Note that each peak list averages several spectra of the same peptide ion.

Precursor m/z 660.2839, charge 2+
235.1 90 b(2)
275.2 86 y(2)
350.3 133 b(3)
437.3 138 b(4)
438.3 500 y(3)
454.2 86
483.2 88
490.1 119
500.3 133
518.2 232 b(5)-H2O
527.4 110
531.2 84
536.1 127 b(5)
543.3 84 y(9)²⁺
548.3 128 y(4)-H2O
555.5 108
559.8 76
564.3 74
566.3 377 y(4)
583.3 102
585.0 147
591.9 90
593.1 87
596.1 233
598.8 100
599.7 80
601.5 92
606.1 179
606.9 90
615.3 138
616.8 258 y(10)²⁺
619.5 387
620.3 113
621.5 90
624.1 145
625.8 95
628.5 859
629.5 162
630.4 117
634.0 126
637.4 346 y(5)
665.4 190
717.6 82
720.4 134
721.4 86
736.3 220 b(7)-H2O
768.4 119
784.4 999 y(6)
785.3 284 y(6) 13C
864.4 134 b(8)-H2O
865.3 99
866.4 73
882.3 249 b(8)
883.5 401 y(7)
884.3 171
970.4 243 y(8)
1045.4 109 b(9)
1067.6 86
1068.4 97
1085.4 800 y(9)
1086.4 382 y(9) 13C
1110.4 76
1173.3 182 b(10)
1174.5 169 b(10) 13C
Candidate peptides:
1) SM(+15.99)DSVM(+15.99)AQYQK (99%)
Formula: C53H86N14O21S2
Monoisotopic mass: 1318.5533 Da
Share of listed intensity explained: 55%
Taxon: Escherichia coli
Stretches of unproven order: none

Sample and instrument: Sample source (organism): Escherichia coli. Ions fragmented via CID. Fragments were measured at unit resolution, so match them within 0.5 m/z.